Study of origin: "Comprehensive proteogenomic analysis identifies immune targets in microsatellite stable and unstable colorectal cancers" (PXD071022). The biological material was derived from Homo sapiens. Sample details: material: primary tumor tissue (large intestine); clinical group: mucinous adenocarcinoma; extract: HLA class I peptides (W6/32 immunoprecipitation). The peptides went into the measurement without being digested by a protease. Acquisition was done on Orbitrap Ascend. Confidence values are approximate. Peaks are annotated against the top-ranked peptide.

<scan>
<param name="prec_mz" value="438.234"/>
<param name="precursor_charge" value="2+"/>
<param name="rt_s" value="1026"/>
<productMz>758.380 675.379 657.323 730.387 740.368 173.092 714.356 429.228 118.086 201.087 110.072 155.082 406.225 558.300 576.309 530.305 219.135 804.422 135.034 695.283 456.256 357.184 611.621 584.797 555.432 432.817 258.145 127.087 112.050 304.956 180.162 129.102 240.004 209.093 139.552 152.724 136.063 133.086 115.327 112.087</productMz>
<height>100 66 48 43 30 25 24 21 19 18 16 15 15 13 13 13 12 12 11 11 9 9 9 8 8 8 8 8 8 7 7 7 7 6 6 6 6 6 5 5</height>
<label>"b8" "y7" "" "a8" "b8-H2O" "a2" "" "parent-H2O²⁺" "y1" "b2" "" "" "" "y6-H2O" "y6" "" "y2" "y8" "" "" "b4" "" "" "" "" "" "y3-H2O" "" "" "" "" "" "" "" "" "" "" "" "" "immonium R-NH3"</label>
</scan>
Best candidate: AEVRGSGTV
Conf.: 99%
Monoisotopic mass: 874.4508 Da
Intensity explained: 59%
Cleavages seen: 6 of 8
Protein match: Kelch-like protein 11 (KLHL11, Q9NVR0)
Position in protein: 38-46
Taxon: Homo sapiens
Residues the ladder does not order: G5-G7